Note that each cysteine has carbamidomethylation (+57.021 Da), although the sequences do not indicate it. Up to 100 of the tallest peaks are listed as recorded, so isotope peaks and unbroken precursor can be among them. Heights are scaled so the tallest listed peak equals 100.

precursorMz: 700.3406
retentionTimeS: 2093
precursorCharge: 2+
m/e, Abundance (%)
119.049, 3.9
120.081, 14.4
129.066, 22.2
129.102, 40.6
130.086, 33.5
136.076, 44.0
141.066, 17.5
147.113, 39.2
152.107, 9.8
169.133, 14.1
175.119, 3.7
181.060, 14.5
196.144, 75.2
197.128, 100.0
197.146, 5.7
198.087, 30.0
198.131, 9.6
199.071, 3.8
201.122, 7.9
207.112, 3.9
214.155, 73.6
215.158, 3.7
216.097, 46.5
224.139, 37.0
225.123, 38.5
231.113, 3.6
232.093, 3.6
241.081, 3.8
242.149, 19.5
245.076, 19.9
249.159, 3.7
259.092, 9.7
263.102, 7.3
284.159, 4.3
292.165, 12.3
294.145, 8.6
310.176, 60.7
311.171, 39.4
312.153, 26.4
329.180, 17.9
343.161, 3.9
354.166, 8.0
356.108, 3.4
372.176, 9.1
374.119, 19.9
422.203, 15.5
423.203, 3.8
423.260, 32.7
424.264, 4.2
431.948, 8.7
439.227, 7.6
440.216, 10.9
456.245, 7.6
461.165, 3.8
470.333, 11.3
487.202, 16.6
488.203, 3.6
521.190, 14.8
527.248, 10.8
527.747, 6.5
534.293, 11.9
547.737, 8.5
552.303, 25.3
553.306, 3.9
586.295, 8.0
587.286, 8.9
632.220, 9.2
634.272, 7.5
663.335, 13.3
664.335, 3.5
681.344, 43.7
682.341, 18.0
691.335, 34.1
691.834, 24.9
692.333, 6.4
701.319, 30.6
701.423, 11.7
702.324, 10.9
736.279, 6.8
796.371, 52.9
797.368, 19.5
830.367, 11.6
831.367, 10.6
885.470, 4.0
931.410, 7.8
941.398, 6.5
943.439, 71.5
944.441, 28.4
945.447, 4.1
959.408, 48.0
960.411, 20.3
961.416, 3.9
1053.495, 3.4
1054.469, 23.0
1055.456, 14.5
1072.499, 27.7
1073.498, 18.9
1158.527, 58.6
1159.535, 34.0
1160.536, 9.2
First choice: QLSQFDEELYK
Certainty: 99%
Mods: none
Formula: C63H94N14O22
Calculated monoisotopic mass: 1398.6667 Da
Cleavages seen: 9 of 10
Taxon: Homo sapiens
Assigned peaks:
| m/z | ion |
|---|---|
| 120.081 | F immonium |
| 129.102 | y1-H2O |
| 130.086 | y1-NH3 |
| 136.076 | Y immonium |
| 147.113 | y1 |
| 198.087 | internal-SQ-H2O |
| 201.122 | internal-LS |
| 214.155 | a2 |
| 215.158 | a2 isotope |
| 216.097 | internal-SQ |
| 224.139 | b2-H2O |
| 225.123 | b2-NH3 |
| 241.081 | internal-EE-H2O |
| 242.149 | b2 |
| 245.076 | internal-DE |
| 259.092 | internal-EE |
| 263.102 | internal-FD |
| 292.165 | y2-H2O |
| 310.176 | y2 |
| 311.171 | b3-H2O |
| 312.153 | b3-NH3 |
| 329.180 | b3 |
| 354.166 | internal-EEL-H2O |
| 356.108 | internal-DEE-H2O |
| 372.176 | internal-EEL |
| 374.119 | internal-DEE |
| 423.260 | y3 |
| 424.264 | y3 isotope |
| 439.227 | b4-H2O |
| 440.216 | b4-NH3 |
| 487.202 | internal-DEEL |
| 488.203 | internal-DEEL isotope |
| 521.190 | internal-FDEE |
| 527.248 | y8-H2O++ |
| 527.747 | y8-H2O++ isotope |
| 534.293 | y4-H2O |
| 552.303 | y4 |
| 553.306 | y4 isotope |
| 586.295 | b5-H2O |
| 587.286 | b5-NH3 |
| 663.335 | y5-H2O |
| 664.335 | y5-H2O isotope |
| 681.344 | y5 |
| 682.341 | y5 isotope |
| 691.335 | p-H2O++ |
| 691.834 | p-H2O++ isotope |
| 692.333 | p-H2O++ 2nd isotope |
| 796.371 | y6 |
| 797.368 | y6 isotope |
| 830.367 | b7-H2O |
| 831.367 | b7-H2O isotope |
| 943.439 | y7 |
| 944.441 | y7 isotope |
| 945.447 | y7 2nd isotope |
| 959.408 | b8-H2O |
| 960.411 | b8-H2O isotope |
| 961.416 | b8-H2O 2nd isotope |
| 1053.495 | y8-H2O |
| 1054.469 | y8-NH3 |
| 1072.499 | b9-H2O |
| 1073.498 | b9-H2O isotope |
| 1158.527 | y9 |
| 1159.535 | y9 isotope |
| 1160.536 | y9 2nd isotope |

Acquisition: The sample under study is from Homo sapiens. Fragmentation type: HCD.